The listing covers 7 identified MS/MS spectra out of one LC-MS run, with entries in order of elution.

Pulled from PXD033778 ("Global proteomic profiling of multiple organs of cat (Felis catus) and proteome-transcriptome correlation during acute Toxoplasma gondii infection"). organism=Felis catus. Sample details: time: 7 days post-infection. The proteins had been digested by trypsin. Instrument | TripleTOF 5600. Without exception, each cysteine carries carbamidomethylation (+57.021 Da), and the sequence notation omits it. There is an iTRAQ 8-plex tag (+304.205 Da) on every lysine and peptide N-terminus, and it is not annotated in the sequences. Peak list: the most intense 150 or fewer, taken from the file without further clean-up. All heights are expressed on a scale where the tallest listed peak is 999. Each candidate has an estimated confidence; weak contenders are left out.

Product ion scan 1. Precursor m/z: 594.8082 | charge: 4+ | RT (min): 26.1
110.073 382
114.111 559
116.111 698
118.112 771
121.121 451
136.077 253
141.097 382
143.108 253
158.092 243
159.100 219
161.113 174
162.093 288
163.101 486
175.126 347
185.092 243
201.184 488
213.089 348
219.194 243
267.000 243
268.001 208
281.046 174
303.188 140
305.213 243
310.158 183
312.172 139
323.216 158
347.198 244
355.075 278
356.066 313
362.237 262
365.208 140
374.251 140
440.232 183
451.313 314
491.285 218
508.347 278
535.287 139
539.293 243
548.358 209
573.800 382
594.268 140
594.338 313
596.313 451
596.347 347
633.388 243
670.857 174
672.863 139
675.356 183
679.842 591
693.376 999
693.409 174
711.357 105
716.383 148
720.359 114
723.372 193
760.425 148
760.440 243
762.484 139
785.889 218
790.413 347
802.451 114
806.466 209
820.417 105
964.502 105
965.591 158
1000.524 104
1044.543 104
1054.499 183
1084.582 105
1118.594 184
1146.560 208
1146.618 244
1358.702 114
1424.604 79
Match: SRPDLGSEPDPDLPGGGLHR
Posterior probability: 90%
Mods: only the fixed ones
Elemental formula: C94[13C]7H162N31[15N]O34
Mass error: -4.2 ppm
Bonds covered: 7 of 19
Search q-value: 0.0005
Matched peaks: [(110.073, "imm. H"), (114.111, "reporter ion"), (116.111, "reporter ion"), (118.112, "reporter ion"), (121.121, "reporter ion"), (158.092, "y(1)-NH3"), (305.213, "cleaved tag"), (312.172, "y(2)"), (347.198, "y(7)^2+"), (548.358, "b(2)"), (573.800, "b(8)^2+"), (679.842, "b(10)^2+"), (693.376, "y(7)"), (760.425, "b(4)"), (785.889, "b(12)^2+"), (806.466, "y(8)"), (1000.524, "b(7)-NH3"), (1146.618, "b(8)"), (1358.702, "b(10)")]

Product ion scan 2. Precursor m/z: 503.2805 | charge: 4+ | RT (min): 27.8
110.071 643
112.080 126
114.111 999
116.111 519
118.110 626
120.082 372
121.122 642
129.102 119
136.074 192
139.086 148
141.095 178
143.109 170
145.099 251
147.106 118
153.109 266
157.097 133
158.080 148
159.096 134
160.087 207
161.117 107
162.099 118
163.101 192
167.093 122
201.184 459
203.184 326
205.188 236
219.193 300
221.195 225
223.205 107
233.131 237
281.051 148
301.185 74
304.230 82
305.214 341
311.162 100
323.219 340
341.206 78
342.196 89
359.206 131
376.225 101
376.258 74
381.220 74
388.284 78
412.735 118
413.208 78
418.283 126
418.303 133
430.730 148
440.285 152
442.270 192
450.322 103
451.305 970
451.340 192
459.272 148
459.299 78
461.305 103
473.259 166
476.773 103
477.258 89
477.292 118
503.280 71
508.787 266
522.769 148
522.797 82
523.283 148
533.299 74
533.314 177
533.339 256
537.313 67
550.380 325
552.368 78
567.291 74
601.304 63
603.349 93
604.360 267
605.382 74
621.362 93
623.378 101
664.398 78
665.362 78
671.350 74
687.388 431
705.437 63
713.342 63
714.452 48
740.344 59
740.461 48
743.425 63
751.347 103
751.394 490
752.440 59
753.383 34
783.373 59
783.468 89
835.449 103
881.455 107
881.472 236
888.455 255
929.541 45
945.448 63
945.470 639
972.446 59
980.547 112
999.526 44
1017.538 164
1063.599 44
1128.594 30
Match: IDAM(ox)HGVVGPYVK
Posterior probability: 90%
Mods: oxidation on M4
Elemental formula: C77[13C]14H148N22[15N]2O24S
Mass error: -14.9 ppm
Bonds covered: 8 of 12
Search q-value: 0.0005
Matched peaks: [(110.071, "imm. H"), (114.111, "reporter ion"), (116.111, "reporter ion"), (118.110, "reporter ion"), (121.122, "reporter ion"), (136.074, "imm. Y"), (305.214, "cleaved tag"), (418.303, "b(1)"), (522.769, "b(7)^2+"), (533.314, "b(2)"), (533.339, "y(7)^2+"), (550.380, "y(2)"), (604.360, "b(3)"), (751.394, "b(4)"), (881.472, "b(6)-CH4SO"), (888.455, "b(5)"), (945.470, "b(6)"), (980.547, "b(7)-CH4SO")]

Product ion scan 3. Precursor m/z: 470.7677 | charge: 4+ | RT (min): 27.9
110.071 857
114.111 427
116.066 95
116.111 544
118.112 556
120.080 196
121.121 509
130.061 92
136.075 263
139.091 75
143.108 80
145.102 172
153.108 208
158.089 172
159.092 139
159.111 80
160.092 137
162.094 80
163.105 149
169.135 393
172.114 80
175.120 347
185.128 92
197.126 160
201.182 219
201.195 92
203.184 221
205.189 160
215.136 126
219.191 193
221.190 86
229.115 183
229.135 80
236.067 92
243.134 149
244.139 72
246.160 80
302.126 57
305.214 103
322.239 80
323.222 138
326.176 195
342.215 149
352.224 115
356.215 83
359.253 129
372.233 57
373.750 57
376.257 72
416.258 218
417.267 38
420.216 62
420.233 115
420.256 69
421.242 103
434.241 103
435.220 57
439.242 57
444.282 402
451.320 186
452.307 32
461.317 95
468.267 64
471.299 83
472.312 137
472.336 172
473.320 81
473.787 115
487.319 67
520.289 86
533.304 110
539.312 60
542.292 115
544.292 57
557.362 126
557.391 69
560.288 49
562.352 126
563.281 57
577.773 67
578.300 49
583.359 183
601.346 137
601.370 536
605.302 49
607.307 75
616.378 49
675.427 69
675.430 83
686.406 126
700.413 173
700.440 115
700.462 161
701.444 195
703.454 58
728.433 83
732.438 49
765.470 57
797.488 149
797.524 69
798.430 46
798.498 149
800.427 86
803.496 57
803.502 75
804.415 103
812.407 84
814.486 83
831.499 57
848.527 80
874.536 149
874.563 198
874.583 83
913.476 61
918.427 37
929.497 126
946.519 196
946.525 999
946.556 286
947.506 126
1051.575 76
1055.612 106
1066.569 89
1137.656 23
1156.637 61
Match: RLEAGDHPVELLAR
Posterior probability: 99%
Mods: only the fixed ones
Elemental formula: C75[13C]7H138N25[15N]O24
Mass error: -8.8 ppm
Bonds covered: 9 of 13
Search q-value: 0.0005
Matched peaks: [(110.071, "imm. H"), (114.111, "reporter ion"), (116.111, "reporter ion"), (118.112, "reporter ion"), (121.121, "reporter ion"), (175.120, "y(1)"), (229.135, "y(2)-NH3"), (246.160, "y(2)"), (305.214, "cleaved tag"), (326.176, "internal PVE"), (342.215, "y(3)-NH3"), (352.224, "b(3)^2+"), (416.258, "b(5)^2+"), (461.317, "b(1)"), (533.304, "b(7)-H2O^2+"), (542.292, "b(7)^2+"), (557.362, "b(2)-NH3"), (583.359, "y(5)-H2O"), (601.370, "y(5)"), (686.406, "b(3)-NH3"), (700.440, "y(6)"), (703.454, "b(3)"), (797.488, "y(7)"), (798.498, "y(7) M+1"), (814.486, "b(5)-NH3"), (831.499, "b(5)"), (929.497, "b(6)-NH3"), (946.525, "b(6)"), (1066.569, "b(7)-NH3")]

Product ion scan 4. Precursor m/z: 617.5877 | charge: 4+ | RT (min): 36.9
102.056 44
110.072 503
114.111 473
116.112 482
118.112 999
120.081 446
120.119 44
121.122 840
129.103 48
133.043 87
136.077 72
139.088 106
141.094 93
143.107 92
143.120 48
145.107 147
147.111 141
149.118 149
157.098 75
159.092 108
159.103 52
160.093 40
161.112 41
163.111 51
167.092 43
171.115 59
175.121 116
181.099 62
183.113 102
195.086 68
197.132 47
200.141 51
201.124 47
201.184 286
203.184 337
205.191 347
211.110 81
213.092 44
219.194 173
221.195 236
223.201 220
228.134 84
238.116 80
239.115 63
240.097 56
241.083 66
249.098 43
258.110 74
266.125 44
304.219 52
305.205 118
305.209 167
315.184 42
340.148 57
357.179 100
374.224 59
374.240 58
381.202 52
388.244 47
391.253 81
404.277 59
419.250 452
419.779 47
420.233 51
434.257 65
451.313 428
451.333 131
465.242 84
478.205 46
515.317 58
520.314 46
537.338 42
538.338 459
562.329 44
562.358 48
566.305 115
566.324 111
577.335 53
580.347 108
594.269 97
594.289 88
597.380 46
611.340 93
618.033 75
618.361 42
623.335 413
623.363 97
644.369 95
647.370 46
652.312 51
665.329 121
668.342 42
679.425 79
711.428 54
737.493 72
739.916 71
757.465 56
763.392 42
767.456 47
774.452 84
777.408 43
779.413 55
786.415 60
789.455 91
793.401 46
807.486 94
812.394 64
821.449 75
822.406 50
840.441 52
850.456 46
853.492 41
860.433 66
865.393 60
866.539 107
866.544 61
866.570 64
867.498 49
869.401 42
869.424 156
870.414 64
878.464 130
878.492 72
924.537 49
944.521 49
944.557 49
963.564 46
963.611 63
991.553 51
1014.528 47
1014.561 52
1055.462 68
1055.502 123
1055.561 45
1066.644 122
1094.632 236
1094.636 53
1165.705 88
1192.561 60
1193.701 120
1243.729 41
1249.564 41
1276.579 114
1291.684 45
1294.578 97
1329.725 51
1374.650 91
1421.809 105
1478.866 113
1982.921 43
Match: NFGPTGIGFGGLTHQVEK
Posterior probability: 99%
Mods: only the fixed ones
Elemental formula: C98[13C]14H175N29[15N]2O31
Mass error: -10.7 ppm
Bonds covered: 11 of 17
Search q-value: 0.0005
Matched peaks: [(102.056, "imm. E"), (110.072, "imm. H"), (114.111, "reporter ion"), (116.112, "reporter ion"), (118.112, "reporter ion"), (120.119, "reporter ion"), (121.122, "reporter ion"), (228.134, "internal GIG"), (305.209, "cleaved tag"), (391.253, "a(1)"), (419.250, "b(1)"), (451.313, "y(1)"), (538.338, "a(2)"), (562.358, "y(2)-H2O"), (566.324, "b(2)"), (580.347, "y(2)"), (623.335, "b(3)"), (679.425, "y(3)"), (807.486, "y(4)"), (821.449, "b(5)"), (878.464, "b(6)"), (944.557, "y(5)"), (991.553, "b(7)"), (1291.684, "b(11)-H2O")]

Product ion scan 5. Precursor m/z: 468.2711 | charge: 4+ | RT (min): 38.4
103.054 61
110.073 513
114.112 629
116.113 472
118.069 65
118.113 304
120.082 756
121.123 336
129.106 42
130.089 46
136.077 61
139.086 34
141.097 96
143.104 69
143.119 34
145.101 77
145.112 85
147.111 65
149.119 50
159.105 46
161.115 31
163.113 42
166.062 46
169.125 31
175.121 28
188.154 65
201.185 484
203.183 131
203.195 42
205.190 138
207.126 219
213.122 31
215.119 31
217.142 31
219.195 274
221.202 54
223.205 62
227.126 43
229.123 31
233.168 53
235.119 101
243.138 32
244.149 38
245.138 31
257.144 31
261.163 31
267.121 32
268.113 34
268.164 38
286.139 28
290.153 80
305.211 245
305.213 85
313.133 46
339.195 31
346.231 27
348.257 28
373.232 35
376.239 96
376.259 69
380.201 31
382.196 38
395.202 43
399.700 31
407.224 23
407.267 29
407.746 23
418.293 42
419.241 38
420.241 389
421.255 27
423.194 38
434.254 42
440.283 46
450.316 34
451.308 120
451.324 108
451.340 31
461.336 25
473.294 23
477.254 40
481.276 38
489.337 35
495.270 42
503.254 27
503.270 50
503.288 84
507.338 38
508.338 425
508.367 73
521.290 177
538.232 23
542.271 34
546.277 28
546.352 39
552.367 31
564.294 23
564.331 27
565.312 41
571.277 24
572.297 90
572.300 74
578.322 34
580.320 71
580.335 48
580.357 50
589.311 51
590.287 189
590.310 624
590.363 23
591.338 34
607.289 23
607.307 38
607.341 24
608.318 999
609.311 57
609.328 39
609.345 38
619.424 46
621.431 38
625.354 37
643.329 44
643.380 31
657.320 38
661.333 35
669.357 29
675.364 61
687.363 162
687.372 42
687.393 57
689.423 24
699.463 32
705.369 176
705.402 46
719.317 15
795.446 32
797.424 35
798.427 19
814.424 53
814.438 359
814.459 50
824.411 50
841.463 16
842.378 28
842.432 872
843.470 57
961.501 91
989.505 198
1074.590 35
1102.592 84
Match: DTSPHFLFLGK
Posterior probability: 99%
Mods: only the fixed ones
Elemental formula: C74[13C]14H136N20[15N]2O22
Mass error: -3.0 ppm
Bonds covered: 10 of 10
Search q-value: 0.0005
Matched peaks: [(110.073, "imm. H"), (114.112, "reporter ion"), (116.113, "reporter ion"), (118.113, "reporter ion"), (121.123, "reporter ion"), (207.126, "internal PH-CO"), (235.119, "internal PH"), (261.163, "internal FL"), (286.139, "internal TSP"), (305.213, "cleaved tag"), (376.239, "y(4)-NH3^2+"), (420.241, "b(1)"), (451.324, "y(1)"), (495.270, "internal PHFL"), (503.270, "b(2)-H2O"), (508.338, "y(2)"), (521.290, "b(2)"), (580.320, "a(3)"), (590.310, "b(3)-H2O"), (608.318, "b(3)"), (621.431, "y(3)"), (687.363, "b(4)-H2O"), (705.369, "b(4)"), (814.438, "a(5)"), (824.411, "b(5)-H2O"), (842.432, "b(5)"), (989.505, "b(6)"), (1074.590, "a(7)"), (1102.592, "b(7)")]

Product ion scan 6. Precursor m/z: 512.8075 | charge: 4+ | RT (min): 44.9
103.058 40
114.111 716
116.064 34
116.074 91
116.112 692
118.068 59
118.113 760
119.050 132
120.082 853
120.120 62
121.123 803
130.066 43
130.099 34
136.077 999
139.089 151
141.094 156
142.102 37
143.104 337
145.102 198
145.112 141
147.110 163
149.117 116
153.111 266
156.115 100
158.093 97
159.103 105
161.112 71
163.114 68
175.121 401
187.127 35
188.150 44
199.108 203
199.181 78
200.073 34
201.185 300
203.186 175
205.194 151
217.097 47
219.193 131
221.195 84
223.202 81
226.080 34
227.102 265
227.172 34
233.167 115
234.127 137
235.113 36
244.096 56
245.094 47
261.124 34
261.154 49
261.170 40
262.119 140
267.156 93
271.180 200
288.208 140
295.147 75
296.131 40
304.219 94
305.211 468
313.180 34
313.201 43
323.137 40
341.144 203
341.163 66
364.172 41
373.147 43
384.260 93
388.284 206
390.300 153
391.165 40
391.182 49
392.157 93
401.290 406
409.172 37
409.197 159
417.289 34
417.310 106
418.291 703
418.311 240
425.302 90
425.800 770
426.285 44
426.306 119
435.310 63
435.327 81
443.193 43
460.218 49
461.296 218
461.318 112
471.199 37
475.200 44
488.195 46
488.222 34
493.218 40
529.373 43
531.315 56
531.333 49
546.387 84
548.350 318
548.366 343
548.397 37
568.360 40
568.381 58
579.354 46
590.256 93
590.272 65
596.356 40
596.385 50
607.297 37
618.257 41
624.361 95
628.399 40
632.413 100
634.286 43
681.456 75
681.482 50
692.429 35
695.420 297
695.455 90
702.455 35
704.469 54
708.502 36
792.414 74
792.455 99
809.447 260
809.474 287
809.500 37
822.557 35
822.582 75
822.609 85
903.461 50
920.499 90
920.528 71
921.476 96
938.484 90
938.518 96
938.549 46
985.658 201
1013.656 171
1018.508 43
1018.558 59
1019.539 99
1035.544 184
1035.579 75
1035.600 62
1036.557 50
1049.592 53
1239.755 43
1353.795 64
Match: IKYPENFFLLR
Posterior probability: 99%
Mods: only the fixed ones
Elemental formula: C85[13C]14H154N22[15N]2O22
Mass error: -3.5 ppm
Bonds covered: 10 of 10
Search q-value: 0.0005
Matched peaks: [(114.111, "reporter ion"), (116.112, "reporter ion"), (118.113, "reporter ion"), (120.120, "reporter ion"), (121.123, "reporter ion"), (136.077, "imm. Y"), (158.093, "y(1)-NH3"), (175.121, "y(1)"), (271.180, "y(2)-NH3"), (288.208, "y(2)"), (305.211, "cleaved tag"), (323.137, "internal PEN-H2O"), (341.144, "internal PEN"), (384.260, "y(3)-NH3"), (390.300, "a(1)"), (391.165, "internal ENF"), (401.290, "y(3)"), (417.289, "b(2)-NH3^2+"), (418.291, "b(1)"), (425.800, "b(2)^2+"), (531.333, "y(4)-NH3"), (548.350, "y(4)"), (695.420, "y(5)"), (792.455, "y(6)-NH3"), (809.474, "y(6)"), (822.609, "a(2)"), (920.499, "y(7)-H2O"), (921.476, "y(7)-NH3"), (938.518, "y(7)"), (985.658, "a(3)"), (1013.656, "b(3)"), (1018.558, "y(8)-NH3"), (1035.579, "y(8)"), (1239.755, "b(5)"), (1353.795, "b(6)")]

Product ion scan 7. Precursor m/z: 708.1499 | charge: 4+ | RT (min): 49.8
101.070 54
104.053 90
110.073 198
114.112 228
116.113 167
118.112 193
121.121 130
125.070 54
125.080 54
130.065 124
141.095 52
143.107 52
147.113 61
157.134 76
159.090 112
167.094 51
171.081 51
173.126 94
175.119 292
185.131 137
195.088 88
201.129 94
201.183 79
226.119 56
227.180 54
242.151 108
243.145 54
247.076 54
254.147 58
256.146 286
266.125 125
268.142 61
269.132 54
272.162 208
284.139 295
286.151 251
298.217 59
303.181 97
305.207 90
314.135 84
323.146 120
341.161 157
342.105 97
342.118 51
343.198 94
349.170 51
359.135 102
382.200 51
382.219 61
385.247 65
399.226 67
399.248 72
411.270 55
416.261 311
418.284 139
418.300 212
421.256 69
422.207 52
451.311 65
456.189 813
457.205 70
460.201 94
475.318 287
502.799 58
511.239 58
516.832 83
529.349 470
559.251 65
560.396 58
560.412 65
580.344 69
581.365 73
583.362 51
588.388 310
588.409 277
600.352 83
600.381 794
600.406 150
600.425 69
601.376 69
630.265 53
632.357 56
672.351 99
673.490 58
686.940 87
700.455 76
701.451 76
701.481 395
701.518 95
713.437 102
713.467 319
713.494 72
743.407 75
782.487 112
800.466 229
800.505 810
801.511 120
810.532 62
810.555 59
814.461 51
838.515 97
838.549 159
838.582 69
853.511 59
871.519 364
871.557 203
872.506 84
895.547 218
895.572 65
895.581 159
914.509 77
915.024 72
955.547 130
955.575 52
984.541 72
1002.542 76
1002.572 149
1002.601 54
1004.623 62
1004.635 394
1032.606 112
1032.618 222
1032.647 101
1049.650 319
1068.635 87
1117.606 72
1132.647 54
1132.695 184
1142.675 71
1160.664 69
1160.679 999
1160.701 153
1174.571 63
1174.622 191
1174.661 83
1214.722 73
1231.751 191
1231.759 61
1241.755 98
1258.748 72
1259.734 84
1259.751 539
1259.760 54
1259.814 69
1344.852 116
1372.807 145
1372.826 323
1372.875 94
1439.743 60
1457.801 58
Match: IGLIHGHQVIPWGDMASLALLQR
Posterior probability: 99%
Mods: only the fixed ones
Elemental formula: C122[13C]7H209N36[15N]O32S
Mass error: -3.0 ppm
Bonds covered: 21 of 22
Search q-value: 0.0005
Matched peaks: [(101.070, "imm. Q"), (104.053, "imm. M"), (110.073, "imm. H"), (114.112, "reporter ion"), (116.113, "reporter ion"), (118.112, "reporter ion"), (121.121, "reporter ion"), (159.090, "imm. W"), (167.094, "internal HG-CO"), (175.119, "y(1)"), (195.088, "internal HG"), (242.151, "internal LQ"), (247.076, "internal DM"), (256.146, "internal PW-CO"), (266.125, "internal HQ"), (272.162, "internal ASL"), (284.139, "internal PW"), (286.151, "y(2)-NH3"), (303.181, "y(2)"), (323.146, "internal GHQ"), (341.161, "internal PWG"), (343.198, "internal ASLA"), (359.135, "internal WGD"), (385.247, "internal SLAL"), (416.261, "y(3)"), (418.300, "b(1)"), (421.256, "internal GLIH"), (456.189, "internal PWGD"), (460.201, "internal HGHQ"), (475.318, "b(2)"), (529.349, "y(4)"), (560.412, "a(3)"), (583.362, "y(5)-NH3"), (588.409, "b(3)"), (600.381, "y(5)"), (672.351, "y(12)-NH3^2+"), (673.490, "a(4)"), (701.481, "b(4)"), (713.467, "y(6)"), (782.487, "y(7)-H2O"), (800.505, "y(7)"), (801.511, "y(7) M+1"), (810.555, "a(5)"), (838.549, "b(5)"), (853.511, "y(8)-H2O"), (871.519, "y(8)"), (895.572, "b(6)"), (914.509, "b(14)^2+"), (1002.572, "y(9)"), (1004.635, "a(7)"), (1032.618, "b(7)"), (1117.606, "y(10)"), (1132.695, "a(8)"), (1142.675, "b(8)-H2O"), (1160.679, "b(8)"), (1174.622, "y(11)"), (1231.759, "a(9)"), (1241.755, "b(9)-H2O"), (1259.751, "b(9)"), (1372.826, "b(10)"), (1439.743, "y(13)-H2O")]